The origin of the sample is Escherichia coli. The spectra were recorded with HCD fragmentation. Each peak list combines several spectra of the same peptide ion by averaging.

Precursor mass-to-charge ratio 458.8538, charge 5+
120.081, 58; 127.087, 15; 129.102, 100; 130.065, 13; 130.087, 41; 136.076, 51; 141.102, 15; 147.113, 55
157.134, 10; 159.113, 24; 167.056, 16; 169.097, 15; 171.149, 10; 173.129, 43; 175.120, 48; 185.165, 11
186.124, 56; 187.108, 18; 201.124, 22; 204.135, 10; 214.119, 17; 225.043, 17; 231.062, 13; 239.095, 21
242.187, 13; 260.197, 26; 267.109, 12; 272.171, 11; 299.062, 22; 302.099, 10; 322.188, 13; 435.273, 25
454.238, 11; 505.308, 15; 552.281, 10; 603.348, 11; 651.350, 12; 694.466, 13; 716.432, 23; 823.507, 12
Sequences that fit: {"NVDDALKNPNVTSVEHVVVLK": 0.90}
Mods: none
Chemical formula: C100H168N28O33
Calculated mass: 2289.2329 Da
Bond coverage: 6 of 20
Order not fixed by the main ion series: N1-V2, D3-T12, S13-V14, H16-V19
Ions assigned:
129.102	y_1-H2O
130.087	y_1-NH3
147.113	y_1
186.124	a_2
214.119	b_2
242.187	y_2-H2O
260.197	y_2
302.099	int DDA
435.273	int HVVV
454.238	int KNPN
505.308	y_9^2
694.466	y_6
823.507	y_7